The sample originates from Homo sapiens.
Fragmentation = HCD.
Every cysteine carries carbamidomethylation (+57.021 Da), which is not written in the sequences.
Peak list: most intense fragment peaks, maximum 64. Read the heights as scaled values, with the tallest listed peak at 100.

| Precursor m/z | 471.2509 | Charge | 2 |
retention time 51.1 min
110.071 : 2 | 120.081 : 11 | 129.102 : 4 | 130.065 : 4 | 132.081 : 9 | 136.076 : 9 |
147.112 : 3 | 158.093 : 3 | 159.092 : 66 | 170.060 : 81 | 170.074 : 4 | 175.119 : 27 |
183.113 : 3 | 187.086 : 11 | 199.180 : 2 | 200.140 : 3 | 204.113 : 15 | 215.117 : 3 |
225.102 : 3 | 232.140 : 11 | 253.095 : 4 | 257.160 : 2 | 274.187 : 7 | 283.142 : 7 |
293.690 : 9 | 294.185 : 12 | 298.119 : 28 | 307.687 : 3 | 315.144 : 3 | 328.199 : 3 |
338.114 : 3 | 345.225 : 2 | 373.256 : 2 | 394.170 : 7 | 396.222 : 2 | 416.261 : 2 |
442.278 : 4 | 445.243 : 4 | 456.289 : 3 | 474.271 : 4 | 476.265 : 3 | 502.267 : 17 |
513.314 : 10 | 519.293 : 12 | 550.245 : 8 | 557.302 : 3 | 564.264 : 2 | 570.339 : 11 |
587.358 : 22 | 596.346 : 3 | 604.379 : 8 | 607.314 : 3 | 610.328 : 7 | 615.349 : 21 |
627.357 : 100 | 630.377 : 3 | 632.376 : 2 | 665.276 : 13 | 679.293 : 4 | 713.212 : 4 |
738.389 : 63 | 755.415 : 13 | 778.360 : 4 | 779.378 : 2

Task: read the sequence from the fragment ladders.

A precursor at m/z 471.2509 with charge 2+ means a neutral mass of 940.487 Da.

y ions in order from the C-terminus, measured from water plus a proton (19.018):
y1 175.119: +156.101 = R
y2 232.140: +57.021 = G
y3 345.225: +113.085 = L/I
y4 416.261: +71.036 = A
y5 513.314: +97.053 = P
y6 570.339: +57.025 = G
y7 627.357: +57.018 = G
y8 755.415: +128.058 = Q
Remaining mass between the last y ion and MH+: 186.08 = W

The matched peptide reads WQGGPALGR and has a calculated mass of 940.488 Da. Note that the steps do not separate L from I.

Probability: 99%
Matched peaks: 175.119 -> y1 +R, 232.140 -> y2 +G, 345.225 -> y3 +L, 416.261 -> y4 +A, 513.314 -> y5 +P, 257.160 -> y5^2+, 570.339 -> y6 +G, 627.357 -> y7 +G, 755.415 -> y8 +Q, 315.144 -> b2 +WQ, 158.093 -> y1-NH3, 215.117 -> y2-NH3, 328.199 -> y3-NH3, 610.328 -> y7-NH3, 738.389 -> y8-NH3, 298.119 -> b2-NH3, 283.142 -> GGPA internal, 159.092 -> immonium W